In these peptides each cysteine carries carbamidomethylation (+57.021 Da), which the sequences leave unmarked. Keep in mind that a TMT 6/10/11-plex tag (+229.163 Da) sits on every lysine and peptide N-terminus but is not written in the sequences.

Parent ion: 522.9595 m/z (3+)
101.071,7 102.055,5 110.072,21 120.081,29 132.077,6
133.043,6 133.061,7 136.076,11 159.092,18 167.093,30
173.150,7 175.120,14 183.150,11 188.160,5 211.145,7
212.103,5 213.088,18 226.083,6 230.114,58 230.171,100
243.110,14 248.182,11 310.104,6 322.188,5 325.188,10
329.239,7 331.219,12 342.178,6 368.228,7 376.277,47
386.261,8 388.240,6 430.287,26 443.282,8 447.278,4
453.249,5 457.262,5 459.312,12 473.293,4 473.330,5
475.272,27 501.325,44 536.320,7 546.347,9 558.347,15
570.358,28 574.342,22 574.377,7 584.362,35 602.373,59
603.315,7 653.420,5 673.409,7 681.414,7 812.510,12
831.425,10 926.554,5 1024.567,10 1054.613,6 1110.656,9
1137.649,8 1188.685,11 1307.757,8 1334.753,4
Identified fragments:
immonium Q: 101.071
immonium E: 102.055
immonium F: 120.081
y1: 175.120
intact tag: 230.171
y2: 322.188
b2: 388.240
a3: 447.278
b3-H2O: 457.262
b3: 475.272
y4: 536.320
a4: 546.347
b4: 574.342
b5: 673.409
Proposed peptide: SASVVETQTLFR [fairly confident]
Modifications: only the fixed ones
Molecular formula: C66[13C]4H116N17[15N]O22
Precursor mass error: -3.1 ppm
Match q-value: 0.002
Protein match: Protein Aster-A (GRAMD1A, Q96CP6)
Residues: 437-448
Organism: Homo sapiens
Measured neutral mass: 1565.857 Da
Order not shown by the fragments: S1-A2, E6-Q8, T9-L10

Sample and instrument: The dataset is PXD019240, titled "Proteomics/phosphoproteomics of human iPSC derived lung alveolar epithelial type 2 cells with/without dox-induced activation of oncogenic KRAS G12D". Organism: Homo sapiens. The protein sample was treated with trypsin for digestion. MS/MS acquired on Q Exactive HF-X. These are deconvoluted peaks, so an ion of higher charge, the precursor included, can appear at its 1+ m/z.